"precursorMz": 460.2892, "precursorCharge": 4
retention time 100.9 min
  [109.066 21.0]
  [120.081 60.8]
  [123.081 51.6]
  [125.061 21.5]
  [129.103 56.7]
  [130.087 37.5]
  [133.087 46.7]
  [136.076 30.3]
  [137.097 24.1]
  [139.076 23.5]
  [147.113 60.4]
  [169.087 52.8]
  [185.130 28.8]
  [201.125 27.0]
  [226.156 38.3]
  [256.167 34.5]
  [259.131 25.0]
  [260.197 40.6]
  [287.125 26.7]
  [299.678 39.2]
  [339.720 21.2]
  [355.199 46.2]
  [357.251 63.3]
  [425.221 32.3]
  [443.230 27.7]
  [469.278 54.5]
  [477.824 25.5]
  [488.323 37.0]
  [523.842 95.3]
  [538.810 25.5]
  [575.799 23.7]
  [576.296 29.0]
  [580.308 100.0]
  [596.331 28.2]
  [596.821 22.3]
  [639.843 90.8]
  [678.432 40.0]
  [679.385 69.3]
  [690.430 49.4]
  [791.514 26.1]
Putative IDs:
* KPEPQVLAALLHALPLK (confidence 99%)
Mods: none
Monoisotopic mass: 1837.1189 Da
Mass error: +4.8 ppm
Share of listed intensity explained: 48%
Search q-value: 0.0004
Source protein: Importin-4 (IPO4, Q8TEX9)
Protein's organism: Homo sapiens
Observed mass: 1837.128 Da
Ion assignments:
147.113  y1
260.197  y2
357.251  y3
678.432  y6
339.720  y6^2
791.514  y7
488.323  y9^2
523.842  y10^2
226.156  b2
355.199  b3
580.308  b5
679.385  b6
129.103  y1-18
130.087  y1-17
185.130  internal LA
256.167  internal LAA

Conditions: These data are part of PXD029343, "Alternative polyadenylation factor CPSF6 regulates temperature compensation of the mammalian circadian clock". Species: Homo sapiens. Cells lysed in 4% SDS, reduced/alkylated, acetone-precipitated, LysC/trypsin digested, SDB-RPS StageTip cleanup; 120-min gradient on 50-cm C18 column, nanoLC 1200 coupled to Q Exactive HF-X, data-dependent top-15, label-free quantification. Experimental condition: strain: U-2 OS; material: cells. Proteins were proteolysed with trypsin. Method used for fragmentation: HCD.